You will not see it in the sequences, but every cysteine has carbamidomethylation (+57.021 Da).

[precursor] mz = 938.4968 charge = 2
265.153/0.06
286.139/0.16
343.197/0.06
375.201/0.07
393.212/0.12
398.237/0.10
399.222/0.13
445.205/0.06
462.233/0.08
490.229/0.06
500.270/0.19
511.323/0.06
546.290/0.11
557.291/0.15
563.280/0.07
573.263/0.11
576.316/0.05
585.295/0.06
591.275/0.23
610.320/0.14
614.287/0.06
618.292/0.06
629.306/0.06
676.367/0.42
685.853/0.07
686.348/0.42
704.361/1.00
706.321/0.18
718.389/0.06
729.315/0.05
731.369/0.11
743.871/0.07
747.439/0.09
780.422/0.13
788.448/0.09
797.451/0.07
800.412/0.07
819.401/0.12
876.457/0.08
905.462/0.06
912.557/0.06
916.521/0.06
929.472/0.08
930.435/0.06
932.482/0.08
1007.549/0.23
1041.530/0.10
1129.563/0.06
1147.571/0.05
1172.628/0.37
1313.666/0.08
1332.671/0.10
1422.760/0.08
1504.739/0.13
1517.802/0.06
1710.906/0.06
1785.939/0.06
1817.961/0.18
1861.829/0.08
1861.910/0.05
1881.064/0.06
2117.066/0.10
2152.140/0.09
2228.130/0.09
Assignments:
  265.15 y2
  393.21 y3
  747.44 y7
  1172.63 y11
  286.14 b3
  399.22 b4
  500.27 b5
  557.29 b6
  704.36 b7
  1313.67 b13
  1710.91 b17
  375.20 y3-H2O
  546.29 y5-NH3
  686.35 b7-H2O
  676.37 a7
  398.24 GLQV internal
  445.21 FPEA internal
  610.32 PEAQAL internal
Plausible peptides:
#1 GVEITGFPEAQALGLQVF - 99%
PTMs: none | Elemental formula: C87H134N20O26 | Precursor error: +0.7 ppm | Share of listed intensity explained: 48% | Bond coverage: 10 of 17 | Peptide ends: one end was not made by the enzyme

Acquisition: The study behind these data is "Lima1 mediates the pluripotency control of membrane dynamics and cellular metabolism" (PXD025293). Sample species: Mus musculus. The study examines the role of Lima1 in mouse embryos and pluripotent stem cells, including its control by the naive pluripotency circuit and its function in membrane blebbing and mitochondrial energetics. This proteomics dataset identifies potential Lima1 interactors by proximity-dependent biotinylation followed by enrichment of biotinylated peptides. Sample details: treatment: proximity-dependent biotinylation of Lima1 interactors; extract: anti-biotin antibody enrichment of biotinylated peptides. Proteins were digested with trypsin. Analysis was carried out on timsTOF Pro. Multiply charged fragments may be listed at their singly charged m/z, since the data were charge-deconvoluted.